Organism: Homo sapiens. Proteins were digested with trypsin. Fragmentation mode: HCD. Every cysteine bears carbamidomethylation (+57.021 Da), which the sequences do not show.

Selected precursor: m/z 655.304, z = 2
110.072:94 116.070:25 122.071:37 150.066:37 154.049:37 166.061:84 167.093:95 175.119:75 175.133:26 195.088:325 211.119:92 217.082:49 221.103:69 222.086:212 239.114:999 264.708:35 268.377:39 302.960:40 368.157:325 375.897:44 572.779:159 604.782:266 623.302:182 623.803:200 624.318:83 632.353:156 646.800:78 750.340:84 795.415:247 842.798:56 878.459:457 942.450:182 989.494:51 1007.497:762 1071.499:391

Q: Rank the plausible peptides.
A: THEM(ox)YLNVMR
Estimated confidence: 0.99

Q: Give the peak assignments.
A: {"y1 +R": 175.119, "y5": 632.353, "y6 +Y": 795.415, "y7 +M(ox)": 942.450, "y8 +E": 1071.499, "y9²⁺ +H": 604.782, "b2 +TH": 239.114, "b3 +E": 368.157, "y7-CH4SO": 878.459, "y8-CH4SO": 1007.497, "y9-CH4SO²⁺": 572.779, "b2-H2O": 221.103, "a2": 211.119, "prec-CH4SO²⁺": 623.302, "prec-NH3²⁺": 646.800, "imm(H)": 110.072, "prec-CH4SO²⁺ 13C": 623.803}

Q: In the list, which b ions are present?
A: b2 and b3.